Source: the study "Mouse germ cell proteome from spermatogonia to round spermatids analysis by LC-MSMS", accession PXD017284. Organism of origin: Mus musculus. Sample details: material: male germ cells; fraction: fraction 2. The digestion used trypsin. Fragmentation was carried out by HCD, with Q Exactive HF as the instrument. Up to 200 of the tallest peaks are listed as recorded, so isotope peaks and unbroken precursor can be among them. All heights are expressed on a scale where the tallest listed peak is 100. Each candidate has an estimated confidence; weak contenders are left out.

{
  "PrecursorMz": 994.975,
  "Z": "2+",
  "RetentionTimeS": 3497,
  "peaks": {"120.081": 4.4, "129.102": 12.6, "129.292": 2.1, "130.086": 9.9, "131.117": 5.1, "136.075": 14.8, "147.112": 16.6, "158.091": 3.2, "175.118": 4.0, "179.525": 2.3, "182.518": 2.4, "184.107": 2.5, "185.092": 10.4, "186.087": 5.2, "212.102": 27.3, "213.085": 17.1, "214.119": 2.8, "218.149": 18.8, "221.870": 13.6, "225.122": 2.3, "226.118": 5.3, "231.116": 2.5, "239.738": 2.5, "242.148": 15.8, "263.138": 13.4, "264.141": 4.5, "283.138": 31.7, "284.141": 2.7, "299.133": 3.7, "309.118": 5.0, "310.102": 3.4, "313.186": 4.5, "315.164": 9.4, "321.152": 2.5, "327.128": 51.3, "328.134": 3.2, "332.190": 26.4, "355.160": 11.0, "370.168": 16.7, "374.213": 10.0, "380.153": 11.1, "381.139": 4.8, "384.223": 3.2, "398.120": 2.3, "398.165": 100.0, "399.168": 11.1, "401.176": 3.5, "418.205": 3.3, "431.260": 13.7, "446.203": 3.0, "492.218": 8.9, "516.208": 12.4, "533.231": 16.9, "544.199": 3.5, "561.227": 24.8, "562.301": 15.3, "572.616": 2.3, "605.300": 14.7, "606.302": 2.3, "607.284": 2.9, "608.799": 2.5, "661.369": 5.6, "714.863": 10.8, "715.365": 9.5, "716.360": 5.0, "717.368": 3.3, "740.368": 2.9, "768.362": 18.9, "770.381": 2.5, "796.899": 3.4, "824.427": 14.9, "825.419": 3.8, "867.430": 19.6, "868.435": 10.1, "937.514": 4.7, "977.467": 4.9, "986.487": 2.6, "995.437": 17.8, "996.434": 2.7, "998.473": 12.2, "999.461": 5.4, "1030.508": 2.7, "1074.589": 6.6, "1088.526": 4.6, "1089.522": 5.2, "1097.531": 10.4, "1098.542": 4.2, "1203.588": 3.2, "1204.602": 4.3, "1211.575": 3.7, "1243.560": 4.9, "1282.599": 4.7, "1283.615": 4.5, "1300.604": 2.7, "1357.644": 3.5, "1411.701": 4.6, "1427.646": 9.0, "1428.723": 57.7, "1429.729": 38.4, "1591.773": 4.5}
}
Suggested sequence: DPNAYPQEHLYVMVNAK, probability 99%
Mods: none | Elemental formula: C89H133N23O27S | Calculated monoisotopic mass: 1987.9462 Da | Intensity explained: 74% | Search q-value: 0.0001 | Precursor neutral mass: 1987.935 Da | Stretches of unproven order: D1-P2, P6-H9
Matched peaks:
m/z 129.10: y1-H2O
m/z 130.09: y1-NH3
m/z 136.08: immonium Y
m/z 147.11: y1
m/z 158.09: int(NA-CO)
m/z 184.11: int(PN-CO)
m/z 185.09: a2
m/z 186.09: int(NA)
m/z 212.10: int(PN)
m/z 213.09: b2
m/z 214.12: int(VN)
m/z 218.15: y2
m/z 226.12: int(PQ)
m/z 231.12: int(VM)
m/z 263.14: int(YV)
m/z 264.14: int(YV) isotope
m/z 283.14: int(PNA)
m/z 284.14: int(PNA) isotope
m/z 299.13: a3
m/z 309.12: b3-H2O
m/z 310.10: b3-NH3
m/z 315.16: y3-NH3
m/z 327.13: b3
m/z 328.13: b3 isotope
m/z 332.19: y3
m/z 355.16: int(PQE)
m/z 370.17: a4
m/z 380.15: b4-H2O
m/z 381.14: b4-NH3
m/z 398.17: b4
m/z 399.17: b4 isotope
m/z 431.26: y4
m/z 446.20: int(PNAY)
m/z 492.22: int(PQEH)
m/z 533.23: a5
m/z 544.20: b5-NH3
m/z 561.23: b5
m/z 562.30: y5
m/z 605.30: int(PQEHL)
m/z 606.30: int(PQEHL) isotope
m/z 661.37: y6
m/z 714.86: y12^2
m/z 715.37: y12^2 isotope
m/z 768.36: int(PQEHLY)
m/z 824.43: y7
m/z 937.51: y8
m/z 1411.70: y12-NH3
m/z 1427.65: b12
m/z 1428.72: y12
m/z 1429.73: y12 isotope
m/z 1591.77: y13